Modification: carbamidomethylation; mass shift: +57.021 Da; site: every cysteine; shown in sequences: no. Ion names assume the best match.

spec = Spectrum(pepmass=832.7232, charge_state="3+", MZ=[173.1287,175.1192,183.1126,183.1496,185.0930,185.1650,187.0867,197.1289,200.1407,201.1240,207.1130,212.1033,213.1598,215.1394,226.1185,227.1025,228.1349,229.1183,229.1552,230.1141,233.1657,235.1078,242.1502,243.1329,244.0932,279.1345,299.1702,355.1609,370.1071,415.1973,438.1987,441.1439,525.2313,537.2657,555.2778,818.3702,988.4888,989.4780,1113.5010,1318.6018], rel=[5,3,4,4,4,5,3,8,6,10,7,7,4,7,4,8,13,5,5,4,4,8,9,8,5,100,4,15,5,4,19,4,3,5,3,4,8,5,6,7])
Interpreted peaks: 173.1287: internal TV-CO, 183.1126: internal TV-H2O, 185.0930: internal SP, 197.1289: internal VP, 200.1407: a_2, 201.1240: internal TV, 212.1033: internal QT-H2O, 227.1025: internal PE, 228.1349: b_2, 229.1183: internal LD, 230.1141: internal QT, 279.1345: y_2, 299.1702: b_3, 355.1609: internal PEQ, 415.1973: internal WLD, 525.2313: b_5-H2O, 555.2778: internal PEQTV, 818.3702: b_7
ID: VQADEQFGIWLDSSSPEQTVPY, probability 60%

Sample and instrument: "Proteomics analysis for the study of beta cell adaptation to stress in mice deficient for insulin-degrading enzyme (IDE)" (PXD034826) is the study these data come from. Organism(s): Mus musculus. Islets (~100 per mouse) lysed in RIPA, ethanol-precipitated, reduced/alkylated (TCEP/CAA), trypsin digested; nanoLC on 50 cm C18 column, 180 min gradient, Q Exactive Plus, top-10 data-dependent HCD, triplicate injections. Conditions of this sample: strain: NOD; material: pancreatic islets. The enzyme used for digestion was trypsin. Where isotope peaks gave a fragment's charge, it was converted to its singly charged m/z.